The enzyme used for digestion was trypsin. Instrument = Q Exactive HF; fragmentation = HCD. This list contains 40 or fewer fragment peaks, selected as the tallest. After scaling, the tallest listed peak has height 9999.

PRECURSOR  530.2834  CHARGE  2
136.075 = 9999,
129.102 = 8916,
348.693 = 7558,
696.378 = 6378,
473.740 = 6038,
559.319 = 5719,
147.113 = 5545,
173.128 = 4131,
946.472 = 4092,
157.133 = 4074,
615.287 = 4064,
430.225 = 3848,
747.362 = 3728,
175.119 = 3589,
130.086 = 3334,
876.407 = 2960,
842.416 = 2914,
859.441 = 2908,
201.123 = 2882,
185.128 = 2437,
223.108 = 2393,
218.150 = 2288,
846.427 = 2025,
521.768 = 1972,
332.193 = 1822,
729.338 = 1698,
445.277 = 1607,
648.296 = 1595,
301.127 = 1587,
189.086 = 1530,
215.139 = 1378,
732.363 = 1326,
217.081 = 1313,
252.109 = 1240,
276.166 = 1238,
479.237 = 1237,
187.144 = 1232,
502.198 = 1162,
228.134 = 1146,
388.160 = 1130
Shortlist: {"ISYHNINAK": 0.99}
Mods: none; Elemental formula: C47H74N14O14; Calculated monoisotopic mass: 1058.5509 Da; Intensity explained: 73%; Backbone bonds with an ion: 8 of 8
Annotated peaks: 129.102 [y1-H2O], 130.086 [y1-NH3], 136.075 [Y immonium], 147.113 [y1], 173.128 [a2], 201.123 [b2], 218.150 [y2], 228.134 [int. NI], 252.109 [int. HN], 301.127 [int. YH], 332.193 [y3], 348.693 [y6(2+)], 388.160 [int. SYH], 430.225 [y7(2+)], 445.277 [y4], 473.740 [y8(2+)], 479.237 [int. HNIN], 521.768 [p-NH3(2+)], 559.319 [y5], 615.287 [b5], 696.378 [y6], 842.416 [b7], 859.441 [y7], 946.472 [y8]